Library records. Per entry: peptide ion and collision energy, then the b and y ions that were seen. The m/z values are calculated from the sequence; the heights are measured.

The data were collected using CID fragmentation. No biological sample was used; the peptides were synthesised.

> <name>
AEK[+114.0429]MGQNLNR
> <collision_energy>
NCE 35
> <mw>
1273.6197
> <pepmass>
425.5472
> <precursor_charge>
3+
mz  int  annotation
175.119  0.03  y1
201.087  0.22  b2
201.627  0.02  y3(2+)
258.648  0.08  y4(2+)
287.636  0.01  b4(2+)
289.162  0.25  y2
316.147  0.02  b5(2+)
322.677  0.03  y5(2+)
351.188  0.11  y6(2+)
380.176  0.23  b6(2+)
402.246  0.22  y3
416.708  0.15  y7(2+)
437.198  0.06  b7(2+)
443.225  0.10  b3
493.740  0.12  b8(2+)
516.289  0.39  y4
537.777  1.00  y8(2+)
550.761  0.03  b9(2+)
574.265  0.11  b4
602.299  0.05  y9(2+)
631.287  0.04  b5
644.347  0.01  y5
701.369  0.03  y6
759.345  0.03  b6
873.388  0.01  b7

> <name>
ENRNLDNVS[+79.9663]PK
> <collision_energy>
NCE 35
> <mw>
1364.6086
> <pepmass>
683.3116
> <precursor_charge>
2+
mz  int  annotation
244.093  0.43  b2
370.155  0.06  y6(2+)
400.194  0.09  b3
411.164  0.24  y3
483.718  0.12  y8(2+)
510.232  0.05  y4
514.237  0.07  b4
561.732  0.20  b9(2+)
561.769  0.09  y9(2+)
610.259  0.23  b10(2+)
618.790  1.00  y10(2+)
624.275  0.82  y5
627.321  0.23  b5
739.302  0.16  y6
742.348  0.97  b6
852.386  0.06  y7
856.391  0.11  b7
955.459  0.19  b8
966.429  0.31  y8
1122.530  0.05  y9
1236.573  0.02  y10

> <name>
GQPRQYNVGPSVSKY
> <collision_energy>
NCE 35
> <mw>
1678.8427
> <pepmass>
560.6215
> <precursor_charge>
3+
mz  int  annotation
182.081  0.01  y1
186.087  0.05  b2
283.140  0.01  b3
310.176  0.01  y2
340.684  0.11  y6(2+)
365.685  0.02  b6(2+)
369.195  0.07  y7(2+)
397.208  0.03  y3
418.729  0.01  y8(2+)
422.707  0.02  b7(2+)
472.241  0.26  b8(2+)
475.751  0.01  y9(2+)
496.277  0.03  y4
500.752  0.22  b9(2+)
549.278  0.10  b10(2+)
583.309  0.03  y5
592.794  0.01  b11(2+)
621.312  0.01  y11(2+)
642.328  0.04  b12(2+)
680.361  0.21  y6
685.844  0.04  b13(2+)
699.362  0.02  y12(2+)
730.363  0.02  b6
737.383  0.19  y7
747.889  1.00  y13(2+)
749.892  0.13  b14(2+)
836.451  0.02  y8
844.406  0.02  b7
943.474  0.05  b8
1000.496  0.04  b9

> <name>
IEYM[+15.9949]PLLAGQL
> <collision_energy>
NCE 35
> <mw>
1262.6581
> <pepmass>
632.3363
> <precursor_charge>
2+
mz  int  annotation
243.134  0.08  b2
260.160  0.04  y2
317.182  0.09  y3
388.219  0.63  y4
406.197  0.06  b3
501.303  0.59  y5
553.233  0.66  b4
614.387  0.76  y6
711.440  0.68  y7
763.370  0.23  b6
858.475  0.08  y8
876.454  1.00  b7
947.491  0.28  b8
1004.512  0.04  b9
1021.539  0.03  y9
1132.571  0.06  b10